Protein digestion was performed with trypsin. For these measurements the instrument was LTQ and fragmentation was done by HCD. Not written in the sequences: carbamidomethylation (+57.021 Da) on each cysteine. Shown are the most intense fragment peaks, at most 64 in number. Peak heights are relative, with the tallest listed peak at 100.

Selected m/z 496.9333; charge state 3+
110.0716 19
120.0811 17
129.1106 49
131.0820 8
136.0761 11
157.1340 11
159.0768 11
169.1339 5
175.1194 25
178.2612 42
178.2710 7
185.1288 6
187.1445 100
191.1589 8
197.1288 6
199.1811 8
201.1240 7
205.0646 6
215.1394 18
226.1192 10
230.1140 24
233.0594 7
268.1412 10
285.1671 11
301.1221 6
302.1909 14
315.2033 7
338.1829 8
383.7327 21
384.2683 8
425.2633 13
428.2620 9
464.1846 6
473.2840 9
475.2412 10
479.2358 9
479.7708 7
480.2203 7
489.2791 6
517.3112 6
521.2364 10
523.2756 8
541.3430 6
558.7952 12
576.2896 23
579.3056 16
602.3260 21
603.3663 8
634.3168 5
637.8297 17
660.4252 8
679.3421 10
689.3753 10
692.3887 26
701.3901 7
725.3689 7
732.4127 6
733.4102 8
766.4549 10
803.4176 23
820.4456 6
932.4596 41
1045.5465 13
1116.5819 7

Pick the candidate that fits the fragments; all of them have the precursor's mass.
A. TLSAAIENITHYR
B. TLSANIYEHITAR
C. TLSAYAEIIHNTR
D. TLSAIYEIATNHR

A
Totals of matched b and y ions: 13 for A, 5 for B, 5 for C and 5 for D.

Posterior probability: 99%
Peak labels: immonium H = 110.07, immonium Y = 136.08, y1 = 175.12, a2 = 187.14, b2-H2O = 197.13, b2 = 215.14, SAA internal = 230.11, y2 = 338.18, y3 = 475.24, y8^2 = 523.28, y9^2 = 558.80, y4 = 576.29, y11^2 = 637.83, y5 = 689.38, y6 = 803.42, y7 = 932.46, y8 = 1045.55, y9 = 1116.58